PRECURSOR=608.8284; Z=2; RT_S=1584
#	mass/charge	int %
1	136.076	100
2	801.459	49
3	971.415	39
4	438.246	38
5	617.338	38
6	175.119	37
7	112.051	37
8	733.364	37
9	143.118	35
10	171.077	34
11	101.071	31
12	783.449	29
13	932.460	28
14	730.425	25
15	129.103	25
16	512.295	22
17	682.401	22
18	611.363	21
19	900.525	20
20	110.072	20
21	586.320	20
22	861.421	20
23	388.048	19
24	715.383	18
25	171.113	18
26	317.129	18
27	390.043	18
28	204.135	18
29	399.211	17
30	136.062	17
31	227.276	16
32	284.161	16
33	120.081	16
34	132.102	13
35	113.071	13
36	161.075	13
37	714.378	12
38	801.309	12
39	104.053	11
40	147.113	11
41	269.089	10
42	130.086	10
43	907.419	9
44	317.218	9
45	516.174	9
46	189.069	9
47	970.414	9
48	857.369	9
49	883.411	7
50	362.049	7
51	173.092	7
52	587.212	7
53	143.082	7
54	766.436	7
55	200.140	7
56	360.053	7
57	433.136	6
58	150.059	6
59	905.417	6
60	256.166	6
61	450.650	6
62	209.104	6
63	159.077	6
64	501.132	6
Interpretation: GMQVALGTNAVR
Reliability: 99%
Runners-up: n/a
Formula: C50H89N17O16S; Calculated mass: 1215.6394 Da; Explained intensity: 24%; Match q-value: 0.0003; Precursor neutral mass: 1215.642 Da
Ions assigned:
101.071,imm Q
104.053,imm M
161.075,a(2)
175.119,y(1)
189.069,b(2)
317.129,b(3)
617.338,y(6)
730.425,y(7)
783.449,y(8)-H2O
801.459,y(8)
900.525,y(9)

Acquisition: For digestion, trypsin was used. Acquired with HCD fragmentation.